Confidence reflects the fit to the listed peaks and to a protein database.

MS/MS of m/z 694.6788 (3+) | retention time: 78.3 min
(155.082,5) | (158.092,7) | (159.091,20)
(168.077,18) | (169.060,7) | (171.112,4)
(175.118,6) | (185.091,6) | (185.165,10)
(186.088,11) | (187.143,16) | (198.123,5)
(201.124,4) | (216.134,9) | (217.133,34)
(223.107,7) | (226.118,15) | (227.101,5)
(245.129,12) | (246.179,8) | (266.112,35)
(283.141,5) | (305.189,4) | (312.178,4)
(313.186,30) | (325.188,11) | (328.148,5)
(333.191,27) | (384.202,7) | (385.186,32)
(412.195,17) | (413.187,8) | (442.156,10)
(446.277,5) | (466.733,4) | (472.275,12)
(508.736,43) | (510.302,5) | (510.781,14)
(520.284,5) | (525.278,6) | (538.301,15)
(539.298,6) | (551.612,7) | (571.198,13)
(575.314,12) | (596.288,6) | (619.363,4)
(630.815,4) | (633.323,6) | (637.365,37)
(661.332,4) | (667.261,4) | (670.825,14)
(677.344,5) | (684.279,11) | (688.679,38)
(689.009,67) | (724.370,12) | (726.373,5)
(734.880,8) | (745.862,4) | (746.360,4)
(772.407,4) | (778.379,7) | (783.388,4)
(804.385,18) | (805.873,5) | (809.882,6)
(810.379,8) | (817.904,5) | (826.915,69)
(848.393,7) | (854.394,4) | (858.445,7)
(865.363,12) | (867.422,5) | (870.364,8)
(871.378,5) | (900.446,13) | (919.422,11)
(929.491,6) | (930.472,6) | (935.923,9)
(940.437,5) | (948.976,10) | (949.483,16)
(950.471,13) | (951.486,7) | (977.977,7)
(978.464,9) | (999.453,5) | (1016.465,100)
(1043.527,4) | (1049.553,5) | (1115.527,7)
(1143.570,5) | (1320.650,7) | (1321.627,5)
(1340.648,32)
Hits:
1) QGPFPSKPQVPDNDEIWK (confidence 99%)
Chemical formula: C95H140N24O29; Error: -3.5 ppm; Cleavages seen: 13 of 17; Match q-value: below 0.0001; Order not shown by the fragments: Q1-G2, P8-Q9, N13-D14, W17-K18
Peak identities:
* 155.082 = internal GP
* 158.092 = a2
* 159.091 = imm W
* 168.077 = b2-H2O
* 169.060 = b2-NH3
* 185.091 = internal PS
* 186.088 = b2
* 198.123 = internal PQ-CO
* 216.134 = internal SK
* 217.133 = internal PF-CO
* 226.118 = internal PQ
* 245.129 = internal PF
* 266.112 = b3-NH3
* 283.141 = b3
* 313.186 = internal PSK
* 325.188 = internal PQV
* 333.191 = y2
* 412.195 = b4-H2O
* 413.187 = b4-NH3
* 442.156 = internal PDND
* 446.277 = y3
* 508.736 = y8^2
* 525.278 = b10-NH3^2
* 571.198 = internal PDNDE
* 575.314 = y4
* 596.288 = b6-H2O
* 630.815 = b12-H2O^2
* 637.365 = internal PSKPQV
* 670.825 = y11^2
* 684.279 = internal PDNDEI
* 688.679 = parent-H2O^3
* 689.009 = parent-NH3^3
* 724.370 = b7-H2O
* 726.373 = y12-NH3^2
* 734.880 = y12^2
* 745.862 = b14-NH3^2
* 746.360 = b14-NH3^2 13C
* 778.379 = y13^2
* 804.385 = y6
* 809.882 = b15-H2O^2
* 810.379 = b15-NH3^2
* 817.904 = y14-H2O^2
* 826.915 = y14^2
* 900.446 = y15^2
* 919.422 = y7
* 948.976 = y16^2
* 949.483 = b9-H2O
* 950.471 = b9-NH3
* 999.453 = y8-NH3
* 1016.465 = y8
* 1049.553 = b10-NH3
* 1115.527 = y9
* 1340.648 = y11

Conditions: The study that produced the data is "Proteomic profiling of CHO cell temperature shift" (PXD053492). The sample was obtained from Cricetulus griseus. Recorded for this sample: strain: CHO-K1 (monoclonal antibody producing); material: cells; medium: SFM-II; treatment: temperature shift to 31 °C. Proteolysis was carried out with trypsin. Spectra were recorded on Orbitrap Eclipse using HCD fragmentation.